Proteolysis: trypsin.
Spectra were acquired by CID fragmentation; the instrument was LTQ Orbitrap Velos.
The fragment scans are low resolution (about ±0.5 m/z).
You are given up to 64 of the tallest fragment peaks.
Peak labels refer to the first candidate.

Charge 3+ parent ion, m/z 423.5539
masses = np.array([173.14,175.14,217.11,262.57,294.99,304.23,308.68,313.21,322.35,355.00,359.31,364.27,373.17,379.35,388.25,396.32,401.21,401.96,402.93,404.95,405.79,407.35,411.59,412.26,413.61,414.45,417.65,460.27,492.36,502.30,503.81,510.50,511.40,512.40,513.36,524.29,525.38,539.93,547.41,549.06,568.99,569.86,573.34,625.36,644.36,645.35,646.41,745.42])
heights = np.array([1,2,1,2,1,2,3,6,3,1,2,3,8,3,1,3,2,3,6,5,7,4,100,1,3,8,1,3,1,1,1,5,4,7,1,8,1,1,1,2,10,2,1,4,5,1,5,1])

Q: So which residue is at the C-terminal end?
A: Arginine, symbol R.

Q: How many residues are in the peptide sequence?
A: The peptide has 11 residues.

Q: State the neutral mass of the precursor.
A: 1267.640 Da, obtained as 3 × (m/z − 1.00728).

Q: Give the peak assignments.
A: y1 +R 175.14, y2 +F 322.35, y4 +TT 524.29, y5 +T 625.36, y5^2 313.21, b6 644.36, b7^2 +T 373.17, y7-18^2 or y7-17^2 411.59, y4 M+1 525.38, b6 M+1 645.35

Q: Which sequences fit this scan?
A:
- ATKEDVTTTFR [fairly confident, 95%]

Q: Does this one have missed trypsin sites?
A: Uncut after K3; total 1.

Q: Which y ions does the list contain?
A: y1, y2, y4 and y5.

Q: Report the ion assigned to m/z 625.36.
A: The m/z 625.36 peak is y5, meaning the last 5 residues (TTTFR), charge 1+.